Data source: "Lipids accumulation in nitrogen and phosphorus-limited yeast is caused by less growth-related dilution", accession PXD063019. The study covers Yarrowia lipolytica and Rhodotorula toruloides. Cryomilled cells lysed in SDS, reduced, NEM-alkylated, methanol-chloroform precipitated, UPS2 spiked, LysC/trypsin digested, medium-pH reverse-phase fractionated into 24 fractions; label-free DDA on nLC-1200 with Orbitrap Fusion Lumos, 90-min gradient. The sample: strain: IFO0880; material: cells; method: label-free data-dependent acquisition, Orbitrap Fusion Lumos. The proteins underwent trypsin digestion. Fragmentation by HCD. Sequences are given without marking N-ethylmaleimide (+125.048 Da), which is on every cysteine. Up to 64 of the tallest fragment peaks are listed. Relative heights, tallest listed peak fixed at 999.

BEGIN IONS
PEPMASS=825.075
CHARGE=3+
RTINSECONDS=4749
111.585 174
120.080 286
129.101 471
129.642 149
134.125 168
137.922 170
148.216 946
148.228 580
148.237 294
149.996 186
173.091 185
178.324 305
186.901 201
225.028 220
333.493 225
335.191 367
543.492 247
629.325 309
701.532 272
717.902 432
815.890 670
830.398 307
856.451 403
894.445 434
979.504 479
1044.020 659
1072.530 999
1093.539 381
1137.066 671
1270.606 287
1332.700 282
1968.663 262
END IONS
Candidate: EASVEGIKPDDFISEQVFFTSK [very strong]
Molecular formula: C112H169N25O38; Theoretical neutral mass: 2472.2060 Da; Cleavages seen: 11 of 21; Observed mass: 2472.203 Da
Fragment assignments:
| m/z | ion |
|---|---|
| 120.080 | immonium F |
| 129.101 | y1-H2O |
| 173.091 | a2 |
| 335.191 | y3 |
| 629.325 | y5 |
| 830.398 | y14^2+ |
| 856.451 | y7 |
| 894.445 | y15^2+ |
| 979.504 | y17^2+ |
| 1044.020 | y18^2+ |
| 1072.530 | y9 |
| 1093.539 | y19^2+ |
| 1137.066 | y20^2+ |
| 1270.606 | b12-H2O |
| 1332.700 | y11 |